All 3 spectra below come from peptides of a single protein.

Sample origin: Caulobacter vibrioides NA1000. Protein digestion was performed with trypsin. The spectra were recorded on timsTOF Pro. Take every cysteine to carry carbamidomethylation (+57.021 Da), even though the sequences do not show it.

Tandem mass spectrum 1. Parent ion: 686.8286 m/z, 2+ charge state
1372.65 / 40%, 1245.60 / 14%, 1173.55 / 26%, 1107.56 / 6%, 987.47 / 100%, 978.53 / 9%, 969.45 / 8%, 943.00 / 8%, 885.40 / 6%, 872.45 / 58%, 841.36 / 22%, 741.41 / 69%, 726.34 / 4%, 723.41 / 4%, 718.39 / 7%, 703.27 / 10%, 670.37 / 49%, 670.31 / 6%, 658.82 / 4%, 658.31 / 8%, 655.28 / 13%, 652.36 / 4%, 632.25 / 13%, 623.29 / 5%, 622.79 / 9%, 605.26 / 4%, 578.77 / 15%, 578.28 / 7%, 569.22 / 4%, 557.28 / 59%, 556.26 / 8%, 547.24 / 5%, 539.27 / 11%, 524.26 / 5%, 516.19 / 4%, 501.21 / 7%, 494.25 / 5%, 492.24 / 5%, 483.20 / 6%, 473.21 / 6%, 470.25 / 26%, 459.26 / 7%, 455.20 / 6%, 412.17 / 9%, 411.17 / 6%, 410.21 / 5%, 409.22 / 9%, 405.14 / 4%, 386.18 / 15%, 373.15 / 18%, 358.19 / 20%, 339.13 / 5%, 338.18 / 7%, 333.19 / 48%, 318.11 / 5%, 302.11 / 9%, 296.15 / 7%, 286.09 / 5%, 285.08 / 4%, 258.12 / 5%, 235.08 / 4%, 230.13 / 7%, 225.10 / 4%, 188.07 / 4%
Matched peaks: 987.47 [y8], 741.41 [y6], 557.28 [y4], 872.45 [y7], 670.37 [y5], 333.19 [y2], 1372.65 [precursor], 1173.55 [y9], 470.25 [y3], 358.19 [a4], 373.15 [int(AWD)], 578.77 [y9-NH3 2+], 386.18 [b4], 632.25 [b6], 539.27 [y4-H2O], 302.11 [int(WD)], 622.79 [y10 2+], 658.31 [y11 2+], 969.45 [y8-H2O], 578.28 [y9-H2O 2+], 230.13 [int(AW-CO)], 501.21 [b5], 483.20 [b5-H2O], 411.17 [int(SHW)], 885.40 [b9-H2O], 473.21 [a5], 524.26 [int(LSHW)], 258.12 [int(AW)], 225.10 [int(SH)], 652.36 [y5-H2O]
Best hit: GAAWDMALSHWK
Chance of being right: 0.99

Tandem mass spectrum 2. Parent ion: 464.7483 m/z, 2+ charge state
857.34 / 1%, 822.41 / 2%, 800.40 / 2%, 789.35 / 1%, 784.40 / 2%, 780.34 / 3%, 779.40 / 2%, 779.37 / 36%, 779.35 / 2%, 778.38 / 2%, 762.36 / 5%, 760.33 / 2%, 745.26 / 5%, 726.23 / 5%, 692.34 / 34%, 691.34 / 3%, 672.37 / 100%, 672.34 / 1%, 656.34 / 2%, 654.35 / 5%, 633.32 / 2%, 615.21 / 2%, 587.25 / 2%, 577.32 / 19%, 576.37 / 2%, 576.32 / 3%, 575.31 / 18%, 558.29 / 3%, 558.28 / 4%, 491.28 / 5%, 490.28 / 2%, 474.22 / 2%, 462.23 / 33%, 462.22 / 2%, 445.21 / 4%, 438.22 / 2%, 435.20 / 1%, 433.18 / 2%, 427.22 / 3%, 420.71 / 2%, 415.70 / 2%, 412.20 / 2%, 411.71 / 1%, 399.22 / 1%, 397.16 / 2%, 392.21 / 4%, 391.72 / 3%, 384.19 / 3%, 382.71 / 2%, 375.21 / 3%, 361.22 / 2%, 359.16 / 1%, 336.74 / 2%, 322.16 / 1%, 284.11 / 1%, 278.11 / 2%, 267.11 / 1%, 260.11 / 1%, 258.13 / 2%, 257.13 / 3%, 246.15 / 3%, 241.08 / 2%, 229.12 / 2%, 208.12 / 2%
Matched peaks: 672.37 [y6], 462.23 [y4], 575.31 [y5], 654.35 [y6-H2O], 445.21 [y4-NH3], 391.72 [y7-H2O 2+], 558.29 [y5-NH3], 427.22 [int(PISE)], 246.15 [y2], 257.13 [b3], 420.71 [y8-NH3 2+]
Best hit: AGQPISEAR
Chance of being right: 0.95

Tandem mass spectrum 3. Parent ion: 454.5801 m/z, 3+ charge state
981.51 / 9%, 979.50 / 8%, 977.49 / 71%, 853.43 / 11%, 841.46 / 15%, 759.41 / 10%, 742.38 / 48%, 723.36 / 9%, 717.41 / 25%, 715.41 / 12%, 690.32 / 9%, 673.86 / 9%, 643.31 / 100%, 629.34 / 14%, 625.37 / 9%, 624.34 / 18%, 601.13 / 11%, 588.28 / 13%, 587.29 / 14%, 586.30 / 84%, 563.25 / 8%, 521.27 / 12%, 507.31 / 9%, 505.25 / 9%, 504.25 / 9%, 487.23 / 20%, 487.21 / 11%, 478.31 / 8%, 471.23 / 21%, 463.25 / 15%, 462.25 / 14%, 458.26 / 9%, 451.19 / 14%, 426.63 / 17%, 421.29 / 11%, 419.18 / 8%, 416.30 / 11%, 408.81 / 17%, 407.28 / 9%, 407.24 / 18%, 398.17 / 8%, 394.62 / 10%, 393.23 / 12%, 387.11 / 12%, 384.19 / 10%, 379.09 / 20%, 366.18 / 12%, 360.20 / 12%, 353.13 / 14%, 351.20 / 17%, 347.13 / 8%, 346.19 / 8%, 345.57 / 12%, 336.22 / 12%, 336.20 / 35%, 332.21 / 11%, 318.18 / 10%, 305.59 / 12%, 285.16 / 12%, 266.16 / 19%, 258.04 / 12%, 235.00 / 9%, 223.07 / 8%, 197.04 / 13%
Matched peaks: 643.31 [y6], 586.30 [y5], 742.38 [y7], 336.20 [int(VHV)], 471.23 [y4-H2O], 407.24 [int(GIVH)], 624.34 [y12 2+], 841.46 [y8], 285.16 [b3], 360.20 [y3], 393.23 [int(HVVG)], 759.41 [b8-NH3], 504.25 [b5-NH3]
Best hit: NGIVHVVGPEQGR
Chance of being right: 0.99

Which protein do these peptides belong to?
3-isopropylmalate dehydratase large subunit (leuC, B8GY66).

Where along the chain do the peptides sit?
NGIVHVVGPEQGR (108-120), GAAWDMALSHWK (255-266), AGQPISEAR (333-341).

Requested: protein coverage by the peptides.
Out of 479 residues, 34; that is 7%.